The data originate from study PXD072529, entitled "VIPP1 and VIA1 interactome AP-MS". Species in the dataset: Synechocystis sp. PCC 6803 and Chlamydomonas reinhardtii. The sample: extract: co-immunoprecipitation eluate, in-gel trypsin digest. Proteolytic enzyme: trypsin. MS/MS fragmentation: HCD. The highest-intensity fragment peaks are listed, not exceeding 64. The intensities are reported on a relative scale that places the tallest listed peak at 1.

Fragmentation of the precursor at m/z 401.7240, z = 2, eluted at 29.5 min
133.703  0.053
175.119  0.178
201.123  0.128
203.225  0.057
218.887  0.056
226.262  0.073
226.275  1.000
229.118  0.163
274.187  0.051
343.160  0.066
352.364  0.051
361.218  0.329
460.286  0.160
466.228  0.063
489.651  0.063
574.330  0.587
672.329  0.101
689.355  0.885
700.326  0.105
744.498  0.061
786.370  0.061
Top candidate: IDNVSVR
Certainty: 99%
Next best: -
Modifications: none; Chemical formula: C33H59N11O12; Theoretical neutral mass: 801.4345 Da; Mass error: -1.3 ppm; Bond coverage: 6 of 6; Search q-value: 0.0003; From protein: Bacterial surface antigen (D15) domain-containing protein (CHLRE_03g175200v5, A8IE32); Residues: 323-329; Organism: Chlamydomonas reinhardtii; Neutral mass: 801.433 Da; Order not fixed by the main ion series: none
Fragment assignments:
133.703  0.053 = n/a
175.119  0.178 = y1+
201.123  0.128 = a2+
203.225  0.057 = n/a
218.887  0.056 = n/a
226.262  0.073 = n/a
226.275  1.000 = n/a
229.118  0.163 = b2+
274.187  0.051 = y2+
343.160  0.066 = b3+
352.364  0.051 = n/a
361.218  0.329 = y3+
460.286  0.160 = y4+
466.228  0.063 = n/a
489.651  0.063 = n/a
574.330  0.587 = y5+
672.329  0.101 = y6-NH3+
689.355  0.885 = y6+
700.326  0.105 = n/a
744.498  0.061 = n/a
786.370  0.061 = n/a